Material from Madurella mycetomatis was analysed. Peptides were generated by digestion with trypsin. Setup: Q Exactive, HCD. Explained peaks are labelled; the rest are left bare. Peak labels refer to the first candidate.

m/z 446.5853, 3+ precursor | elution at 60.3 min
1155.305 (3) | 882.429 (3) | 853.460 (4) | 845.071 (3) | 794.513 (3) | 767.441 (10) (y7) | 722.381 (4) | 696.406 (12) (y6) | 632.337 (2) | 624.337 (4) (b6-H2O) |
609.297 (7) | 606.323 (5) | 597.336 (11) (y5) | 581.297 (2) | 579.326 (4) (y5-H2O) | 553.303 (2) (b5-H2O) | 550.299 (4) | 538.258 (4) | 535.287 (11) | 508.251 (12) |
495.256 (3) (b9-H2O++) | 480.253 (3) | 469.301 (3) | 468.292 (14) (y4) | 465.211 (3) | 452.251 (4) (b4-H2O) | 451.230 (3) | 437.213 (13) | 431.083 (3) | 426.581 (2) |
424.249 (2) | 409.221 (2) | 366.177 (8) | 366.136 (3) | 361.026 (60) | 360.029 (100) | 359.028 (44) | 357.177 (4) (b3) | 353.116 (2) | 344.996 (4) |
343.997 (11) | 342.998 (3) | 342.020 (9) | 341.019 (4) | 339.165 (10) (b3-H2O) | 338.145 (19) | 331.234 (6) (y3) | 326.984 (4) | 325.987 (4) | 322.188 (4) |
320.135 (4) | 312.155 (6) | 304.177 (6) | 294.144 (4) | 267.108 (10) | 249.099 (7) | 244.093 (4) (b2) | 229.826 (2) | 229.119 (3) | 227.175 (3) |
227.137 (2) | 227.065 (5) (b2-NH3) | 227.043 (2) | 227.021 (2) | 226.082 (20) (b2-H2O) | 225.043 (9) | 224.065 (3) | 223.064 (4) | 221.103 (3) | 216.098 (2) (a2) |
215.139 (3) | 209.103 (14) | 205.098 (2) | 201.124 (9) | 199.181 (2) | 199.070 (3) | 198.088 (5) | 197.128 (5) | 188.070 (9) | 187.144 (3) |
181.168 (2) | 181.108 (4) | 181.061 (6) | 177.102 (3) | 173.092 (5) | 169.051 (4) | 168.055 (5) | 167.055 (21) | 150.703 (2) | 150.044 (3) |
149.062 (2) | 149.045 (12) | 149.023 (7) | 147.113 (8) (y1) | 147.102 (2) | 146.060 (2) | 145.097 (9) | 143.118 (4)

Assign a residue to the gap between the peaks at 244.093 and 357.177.
Here the gap is 113.084, a match for leucine or isoleucine (L/I) with its residue mass of 113.084.

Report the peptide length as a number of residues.
12 amino acid residues.

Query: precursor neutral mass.
A neutral mass of 1336.734 Da follows from (m/z − 1.00728) × 3.

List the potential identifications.
QDILTAVEHAIK [firm, 99%]

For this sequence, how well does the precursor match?
The mass error is -0.7 ppm, as the calculated m/z is 446.5856.

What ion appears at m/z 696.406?
The ion y6 gives the peak at m/z 696.406; it corresponds to the last 6 residues (VEHAIK), charge 1+.